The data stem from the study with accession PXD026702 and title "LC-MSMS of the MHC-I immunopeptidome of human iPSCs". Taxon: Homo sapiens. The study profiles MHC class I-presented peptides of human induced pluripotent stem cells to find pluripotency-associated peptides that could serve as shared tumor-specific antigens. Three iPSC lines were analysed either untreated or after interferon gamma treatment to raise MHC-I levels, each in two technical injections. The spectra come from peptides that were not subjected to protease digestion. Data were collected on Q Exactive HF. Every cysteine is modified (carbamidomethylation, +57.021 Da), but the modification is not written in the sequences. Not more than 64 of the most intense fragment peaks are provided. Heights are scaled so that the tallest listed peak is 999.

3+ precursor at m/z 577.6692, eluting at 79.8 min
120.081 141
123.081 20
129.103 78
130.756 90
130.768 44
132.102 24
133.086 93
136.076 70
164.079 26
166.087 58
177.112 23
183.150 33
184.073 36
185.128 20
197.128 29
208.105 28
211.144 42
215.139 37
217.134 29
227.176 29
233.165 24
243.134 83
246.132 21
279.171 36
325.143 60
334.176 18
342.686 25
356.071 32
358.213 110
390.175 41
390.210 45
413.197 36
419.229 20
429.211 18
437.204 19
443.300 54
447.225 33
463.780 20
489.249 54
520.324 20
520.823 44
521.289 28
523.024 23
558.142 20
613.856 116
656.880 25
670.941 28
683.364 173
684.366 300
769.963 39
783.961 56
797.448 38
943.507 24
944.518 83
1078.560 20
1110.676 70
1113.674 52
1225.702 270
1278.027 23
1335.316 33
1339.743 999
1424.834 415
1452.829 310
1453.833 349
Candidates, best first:
1. VRRQATTIIADNIIF, probability 99%
Error: +1.1 ppm; Intensity explained: 51%; Bonds covered: 7 of 14; From protein: Single-stranded DNA-binding protein, mitochondrial (SSBP1, Q04837); Location: 125-139; Species: Homo sapiens; Observed mass: 1729.986 Da
Peak assignments:
120.081 b2-NH3++
166.087 y1
279.171 y2
463.780 b8++
520.324 b9++
1110.676 b10
1225.702 b11
1339.743 b12
1424.834 a13
1452.829 b13
1453.833 b13 M+1